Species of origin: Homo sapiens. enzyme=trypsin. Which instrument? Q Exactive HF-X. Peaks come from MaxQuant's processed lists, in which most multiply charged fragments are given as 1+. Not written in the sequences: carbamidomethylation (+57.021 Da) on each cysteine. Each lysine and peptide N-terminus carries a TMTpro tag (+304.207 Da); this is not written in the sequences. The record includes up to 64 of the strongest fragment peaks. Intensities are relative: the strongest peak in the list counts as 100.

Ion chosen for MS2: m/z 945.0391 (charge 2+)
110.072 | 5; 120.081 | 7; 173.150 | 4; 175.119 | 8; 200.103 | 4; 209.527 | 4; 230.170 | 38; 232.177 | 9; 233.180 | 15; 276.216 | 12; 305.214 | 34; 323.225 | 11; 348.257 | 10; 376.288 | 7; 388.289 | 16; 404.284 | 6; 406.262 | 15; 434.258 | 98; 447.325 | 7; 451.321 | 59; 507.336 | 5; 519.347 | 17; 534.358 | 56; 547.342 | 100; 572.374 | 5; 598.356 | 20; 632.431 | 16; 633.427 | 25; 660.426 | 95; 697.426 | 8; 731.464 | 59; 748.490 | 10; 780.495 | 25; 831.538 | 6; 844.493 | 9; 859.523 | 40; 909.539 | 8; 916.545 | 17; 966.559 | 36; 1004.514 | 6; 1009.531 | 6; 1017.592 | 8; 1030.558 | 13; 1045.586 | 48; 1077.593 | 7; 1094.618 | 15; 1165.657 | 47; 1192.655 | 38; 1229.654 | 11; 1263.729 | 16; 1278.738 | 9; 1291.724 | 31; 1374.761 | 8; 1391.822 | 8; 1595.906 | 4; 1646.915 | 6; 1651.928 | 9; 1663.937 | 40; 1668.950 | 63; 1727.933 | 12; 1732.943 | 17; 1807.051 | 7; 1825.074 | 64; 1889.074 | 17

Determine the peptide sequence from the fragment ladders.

Given a precursor m/z of 945.0391 and a charge of 2+, the neutral mass equals 1888.064 Da.

Beginning at water plus a proton (19.018), read the y ions from the C-terminus:
y1 451.321: +432.303 = K(+304.21)
y2 598.356: +147.035 = M(+15.99)
y3 697.426: +99.070 = V
y4 844.493: +147.067 = F
y? 1030.558: +186.065 = a gap consistent with W, or A + D, or E + G
y? 1229.654: +199.096 = a gap consistent with A + Q
End of the y ladder to MH+: 659.42 = an unread stretch

b series, N-terminal residue first, counted from a proton (1.007):
b1 434.258: +433.251 = E with the terminal +304.21
b2 547.342: +113.084 = L/I
b3 660.426: +113.084 = L/I
b4 731.464: +71.038 = A
b5 859.523: +128.059 = Q
b6 916.545: +57.022 = G
b7 1045.586: +129.041 = E
b8 1192.655: +147.069 = F
b9 1291.724: +99.069 = V
Gap between the last b ion and the whole peptide (MH+, less water): 579.34 = a gap consistent with K(+304.21) + M(+15.99)

Sequence matched: ELIAQGEFVM(+15.99)K (theoretical mass 1888.063 Da). Telling L from I takes more than these masses.

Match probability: 0.99
Explained peaks: F immonium (120.08); internal AQ (200.10); intact tag (305.21); a1 (406.26); b1 (434.26); y1 (451.32); a2 (519.35); y2-CH4SO (534.36); b2 (547.34); y2 (598.36); a3 (632.43); y3-CH4SO (633.43); b3 (660.43); y3 (697.43); b4 (731.46); y4-CH4SO (780.50); y4 (844.49); b5 (859.52); y5-CH4SO (909.54); b6 (916.55); y6-CH4SO (966.56); a7 (1017.59); y6 (1030.56); b7 (1045.59); y7-CH4SO (1094.62); y8-CH4SO (1165.66); b8 (1192.66); y8 (1229.65); a9 (1263.73); y9-CH4SO (1278.74); b9 (1291.72); b10-CH4SO (1374.76); y10-CH4SO (1391.82); parent (1889.07)